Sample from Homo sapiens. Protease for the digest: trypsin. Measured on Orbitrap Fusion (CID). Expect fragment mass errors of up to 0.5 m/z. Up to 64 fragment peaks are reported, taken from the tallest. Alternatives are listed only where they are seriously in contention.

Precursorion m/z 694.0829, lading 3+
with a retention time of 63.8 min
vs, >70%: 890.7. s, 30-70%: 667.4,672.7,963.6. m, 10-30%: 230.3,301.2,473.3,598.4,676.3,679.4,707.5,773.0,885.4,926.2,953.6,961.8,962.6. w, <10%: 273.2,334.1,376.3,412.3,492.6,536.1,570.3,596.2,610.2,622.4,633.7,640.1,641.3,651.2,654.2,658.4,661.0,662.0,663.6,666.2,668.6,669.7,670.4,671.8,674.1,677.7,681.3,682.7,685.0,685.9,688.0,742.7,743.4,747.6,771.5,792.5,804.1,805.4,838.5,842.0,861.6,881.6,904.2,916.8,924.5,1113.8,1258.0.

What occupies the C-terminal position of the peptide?
Residue: lysine (K).

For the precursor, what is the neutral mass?
2079.227 Da; that is (m/z − 1.00728) times 3.

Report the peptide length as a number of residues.
Residue count: 15.

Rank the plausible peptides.
[TMT6plex]-APVVTGK[Acetyl]FGERPPPK[TMT6plex]
Est. probability: 99%

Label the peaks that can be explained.
273.2: a1, 301.2: b1, 376.3: y1, 412.3: y5++, 473.3: y2, 536.1: b8++, 667.4: y4, 679.4: b5-H2O, 707.5: b11++, 792.5: y12++, 842.0: y13++, 881.6: y14-H2O++, 890.7: y14++, 924.5: b7

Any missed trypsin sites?
None were missed.

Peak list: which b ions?
b1, b7, b8 and b11.

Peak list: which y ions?
y1, y2, y4, y5, y12, y13 and y14.

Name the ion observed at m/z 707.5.
m/z 707.5: b11++, the first 11 residues (APVVTGKFGER), charge 2+.